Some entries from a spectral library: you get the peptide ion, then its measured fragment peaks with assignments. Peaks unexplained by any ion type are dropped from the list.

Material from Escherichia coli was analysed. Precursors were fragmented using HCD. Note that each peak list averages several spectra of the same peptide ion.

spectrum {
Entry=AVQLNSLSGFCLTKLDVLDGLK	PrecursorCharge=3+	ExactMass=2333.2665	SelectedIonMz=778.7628
| Mass | I | Ion |
| ----- | ----- | ----- |
| 101.071 | 65 | imm Q |
| 120.081 | 84 | imm F |
| 129.102 | 55 | y(1)-18 |
| 130.086 | 18 | y(1)-17 |
| 143.118 | 100 | a(2) |
| 147.113 | 37 | y(1) |
| 171.113 | 69 | b(2) |
| 185.165 | 11 | internal VL-28 |
| 213.160 | 8 | internal VL |
| 214.155 | 19 | internal QL-28 |
| 229.118 | 17 | internal LD |
| 242.150 | 20 | internal QL |
| 299.172 | 90 | b(3) |
| 317.219 | 37 | y(3) |
| 412.255 | 9 | b(4) |
| 759.426 | 16 | y(7) |
| 761.419 | 31 | y(14)(2+) |
| 804.935 | 70 | y(15)(2+) |
| 861.476 | 33 | y(16)(2+) |
| 872.508 | 17 | y(8) |
| 904.994 | 50 | y(17)(2+) |
| 953.502 | 25 | y(18)-17(2+) |
| 962.018 | 61 | y(18)(2+) |
| 1018.560 | 56 | y(19)(2+) |
| 1074.082 | 31 | y(20)-17(2+) |
| 1101.655 | 22 | y(10) |
}
Match confidence: 99%

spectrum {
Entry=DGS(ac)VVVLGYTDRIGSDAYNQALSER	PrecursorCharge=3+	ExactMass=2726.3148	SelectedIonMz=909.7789
| Mass | I | Ion |
| ----- | ----- | ----- |
| 101.072 | 6 | imm Q |
| 136.076 | 22 | imm Y |
| 175.119 | 16 | y(1) |
| 284.089 | 44 | b(3)-18 |
| 383.156 | 86 | b(4)-18 |
| 391.194 | 14 | y(3) |
| 482.225 | 100 | b(5)-18 |
| 504.276 | 7 | y(4) |
| 575.315 | 10 | y(5) |
| 581.294 | 55 | b(6)-18 |
| 790.394 | 11 | y(14)(2+) |
| 790.893 | 17 | y(14)(2+) isotope |
| 817.416 | 11 | y(7) |
| 898.427 | 14 | y(16)(2+) |
| 898.931 | 18 | y(16)(2+) isotope |
| 979.966 | 14 | y(17)(2+) |
| 980.469 | 45 | y(8) |
| 999.962 | 10 | y(18)-17(2+) |
| 1008.474 | 62 | y(18)(2+) |
| 1051.518 | 16 | y(9) |
| 1065.014 | 35 | y(19)(2+) |
| 1114.557 | 34 | y(20)(2+) |
| 1310.591 | 6 | y(12) |
}
Match confidence: 99%